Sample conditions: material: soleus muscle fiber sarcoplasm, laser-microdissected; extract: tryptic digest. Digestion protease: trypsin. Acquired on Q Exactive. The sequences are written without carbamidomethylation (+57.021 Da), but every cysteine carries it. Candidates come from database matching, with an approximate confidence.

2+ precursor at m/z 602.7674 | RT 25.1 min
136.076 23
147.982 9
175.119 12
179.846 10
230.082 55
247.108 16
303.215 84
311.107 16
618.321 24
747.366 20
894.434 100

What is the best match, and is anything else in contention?
YM[+15.9949]FEAEDKR - 0.99

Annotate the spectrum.
mz,ion
894.43,y7
303.22,y2
618.32,y5
136.08,Y immonium
747.37,y6
311.11,b2
247.11,b2-CH4SO
175.12,y1

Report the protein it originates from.
Titin (Ttn, A2ASS6), residues 13698 to 13706.

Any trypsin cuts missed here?
Missed cleavages: 1; C-terminal to K8.

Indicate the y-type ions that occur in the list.
y1, y2, y5, y6 and y7.